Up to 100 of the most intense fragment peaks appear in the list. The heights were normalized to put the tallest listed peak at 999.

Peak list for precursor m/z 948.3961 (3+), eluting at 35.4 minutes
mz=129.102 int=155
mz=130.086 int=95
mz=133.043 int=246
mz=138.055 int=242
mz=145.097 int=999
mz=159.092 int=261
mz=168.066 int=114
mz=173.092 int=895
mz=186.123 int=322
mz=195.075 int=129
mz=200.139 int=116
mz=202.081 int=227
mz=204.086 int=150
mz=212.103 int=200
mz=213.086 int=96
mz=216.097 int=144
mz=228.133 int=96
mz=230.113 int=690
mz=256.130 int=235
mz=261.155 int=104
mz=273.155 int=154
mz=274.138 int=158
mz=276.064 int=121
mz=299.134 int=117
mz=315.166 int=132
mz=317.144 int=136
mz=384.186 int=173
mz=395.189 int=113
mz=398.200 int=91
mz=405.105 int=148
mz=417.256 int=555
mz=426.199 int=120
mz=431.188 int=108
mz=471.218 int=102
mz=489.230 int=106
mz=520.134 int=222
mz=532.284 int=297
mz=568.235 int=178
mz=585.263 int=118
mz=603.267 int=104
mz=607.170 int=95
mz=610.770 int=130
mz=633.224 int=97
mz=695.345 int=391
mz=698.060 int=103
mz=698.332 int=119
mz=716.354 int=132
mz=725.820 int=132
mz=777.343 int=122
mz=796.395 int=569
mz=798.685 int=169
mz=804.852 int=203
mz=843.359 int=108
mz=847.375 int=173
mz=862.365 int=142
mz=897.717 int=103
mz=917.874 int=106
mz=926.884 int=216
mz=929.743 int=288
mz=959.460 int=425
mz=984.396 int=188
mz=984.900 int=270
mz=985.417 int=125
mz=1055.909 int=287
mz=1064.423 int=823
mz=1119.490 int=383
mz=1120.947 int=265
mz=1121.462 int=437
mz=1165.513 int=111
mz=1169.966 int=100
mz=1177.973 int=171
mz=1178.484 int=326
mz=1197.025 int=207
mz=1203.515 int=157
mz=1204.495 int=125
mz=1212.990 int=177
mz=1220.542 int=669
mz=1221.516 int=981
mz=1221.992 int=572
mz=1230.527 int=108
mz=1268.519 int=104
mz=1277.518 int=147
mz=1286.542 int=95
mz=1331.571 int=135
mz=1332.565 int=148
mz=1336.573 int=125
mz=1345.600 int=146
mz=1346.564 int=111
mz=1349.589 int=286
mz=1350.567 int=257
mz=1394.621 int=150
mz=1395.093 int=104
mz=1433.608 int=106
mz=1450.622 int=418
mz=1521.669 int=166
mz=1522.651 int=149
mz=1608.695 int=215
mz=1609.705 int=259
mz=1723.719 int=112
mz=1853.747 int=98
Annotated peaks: 261.155 = y2, 417.256 = y3, 532.284 = y4, 695.345 = y5, 796.395 = y6, 959.460 = y7, 1119.490 = y8, 1220.542 = y9, 610.770 = y9²⁺, 1349.589 = y10, 1450.622 = y11, 725.820 = y11²⁺, 1521.669 = y12, 1608.695 = y13, 804.852 = y13²⁺, 1723.719 = y14, 862.365 = y14²⁺, 926.884 = y15²⁺, 984.396 = y16²⁺, 1064.423 = y17²⁺, 1120.947 = y18²⁺, 1177.973 = y19²⁺, 173.092 = b2, 274.138 = b3, 489.230 = b5, 603.267 = b6, 716.354 = b7, 129.102 = y1-H2O, 130.086 = y1-NH3, 1203.515 = y9-NH3, 1331.571 = y10-H2O, 1332.565 = y10-NH3, 1433.608 = y11-NH3, 917.874 = y15-H2O²⁺, 1055.909 = y17-NH3²⁺, 1212.990 = y20-NH3²⁺, 256.130 = b3-H2O, 384.186 = b4-H2O, 471.218 = b5-H2O, 585.263 = b6-H2O, 145.097 = a2, 200.139 = int(NI-CO), 202.081 = int(SN), 212.103 = int(TQ-H2O), 216.097 = int(QS), 228.133 = int(NI), 230.113 = int(TQ), 276.064 = int(C(cam)D), 299.134 = int(TQS-H2O), 315.166 = int(SNI), 317.144 = int(TQS), 405.105 = int(C(cam)DE), 431.188 = int(TQSN), 520.134 = int(C(cam)DED), 133.043 = imm C(cam), 984.900 = y16²⁺ isotope, 1178.484 = y19²⁺ isotope, 1609.705 = y13 isotope
Interpretation: TATQSNIC(cam)DEDSATETC(cam)YTYDRNK (very high, 99%)
Molecular formula: C113H175N33O49S2
Calculated mass: 2842.1658 Da
Error: +0.2 ppm
Intensity explained: 66%
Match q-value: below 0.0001
Source protein: Immunoglobulin J chain (JCHAIN, P01591)
Location: 107-130
Taxon: Homo sapiens
Peptide ends: one end was not made by the enzyme
Stretches of unproven order: T1-A2, Q4-S5, N23-K24

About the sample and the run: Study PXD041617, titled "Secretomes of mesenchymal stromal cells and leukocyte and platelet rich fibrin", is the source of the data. Organism: Homo sapiens. Sample details: material: L-PRF conditioned medium; extract: conditioned medium, 3 kDa ultrafiltration. Proteins were cut into peptides with trypsin. Spectra were acquired by HCD fragmentation; the instrument was LTQ Orbitrap Elite.